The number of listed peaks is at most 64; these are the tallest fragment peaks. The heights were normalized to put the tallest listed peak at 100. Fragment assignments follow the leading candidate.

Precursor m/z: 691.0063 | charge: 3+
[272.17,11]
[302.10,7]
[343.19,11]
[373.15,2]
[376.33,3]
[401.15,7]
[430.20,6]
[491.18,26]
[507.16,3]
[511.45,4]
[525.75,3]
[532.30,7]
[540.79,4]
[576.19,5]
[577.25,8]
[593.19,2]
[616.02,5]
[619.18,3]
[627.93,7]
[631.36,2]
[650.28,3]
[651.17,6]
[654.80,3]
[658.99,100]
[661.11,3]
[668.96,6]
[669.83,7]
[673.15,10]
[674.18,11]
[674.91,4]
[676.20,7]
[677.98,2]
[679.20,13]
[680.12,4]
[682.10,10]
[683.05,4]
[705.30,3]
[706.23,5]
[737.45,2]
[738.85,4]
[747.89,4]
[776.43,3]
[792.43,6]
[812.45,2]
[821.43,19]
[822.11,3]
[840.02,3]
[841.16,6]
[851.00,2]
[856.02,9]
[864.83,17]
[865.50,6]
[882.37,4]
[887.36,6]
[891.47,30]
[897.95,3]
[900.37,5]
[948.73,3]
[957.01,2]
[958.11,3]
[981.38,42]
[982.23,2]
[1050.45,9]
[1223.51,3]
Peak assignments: 272.17 = y2; 343.19 = y3; 430.20 = y4; 511.45 = y9++; 525.75 = b8++; 532.30 = b3; 577.25 = y5; 705.30 = y6; 747.89 = b12++; 792.43 = y7; 856.02 = b14-H2O++; 864.83 = b14++; 887.36 = b7; 891.47 = b15-H2O++; 900.37 = b15++; 1050.45 = b8
Candidate: [TMT6plex]-SNTPNSGYTQSQFSAPR
Estimated confidence: strong
Mods: a TMT 6/10/11-plex tag on the N-terminus
Formula: C85[13C]4H136N25[15N]O31
Backbone bonds with an ion: 9 of 16
Source protein: Caprin-1 (CAPRIN1, Q14444)
Position in protein: 644-660
Species: Homo sapiens

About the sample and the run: Organism of origin: Homo sapiens. Sample conditions: run type: fraction series; strain: Jurkat; material: cells; health: T-cell acute lymphoblastic leukemia cell line; time: 4 hours; tmt channels: vehicle (DMSO) x3, ALV1 1 µM, ALV2 1 µM; fraction: 6. Digestion of the proteins employed trypsin. The spectra come from Orbitrap Fusion Lumos, and fragmentation was by CID. Expect fragment mass errors of up to 0.5 m/z.